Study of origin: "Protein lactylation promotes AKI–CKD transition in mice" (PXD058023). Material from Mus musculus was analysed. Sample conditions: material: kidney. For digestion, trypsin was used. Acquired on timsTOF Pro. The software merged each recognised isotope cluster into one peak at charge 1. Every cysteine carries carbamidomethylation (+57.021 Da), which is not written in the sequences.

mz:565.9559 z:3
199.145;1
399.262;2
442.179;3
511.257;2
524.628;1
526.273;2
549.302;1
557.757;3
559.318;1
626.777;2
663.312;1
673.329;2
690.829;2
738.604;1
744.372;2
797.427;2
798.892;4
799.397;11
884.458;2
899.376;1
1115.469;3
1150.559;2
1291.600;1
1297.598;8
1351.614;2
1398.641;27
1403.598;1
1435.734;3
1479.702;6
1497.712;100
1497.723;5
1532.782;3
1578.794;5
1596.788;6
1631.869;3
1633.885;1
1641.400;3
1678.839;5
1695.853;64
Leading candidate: VVVTM(+15.99)EHSAK(+72.02)GNAHK (moderate)
Peak labels:
m/z 526.273: y5
m/z 797.427: y7
m/z 884.458: y8
m/z 511.257: y9^2
m/z 1150.559: y10
m/z 1297.598: y11
m/z 1398.641: y12
m/z 1497.712: y13
m/z 1596.788: y14
m/z 798.892: y14^2
m/z 199.145: b2
m/z 399.262: b4
m/z 1479.702: y13-18
m/z 1532.782: y14-64
m/z 1695.853: prec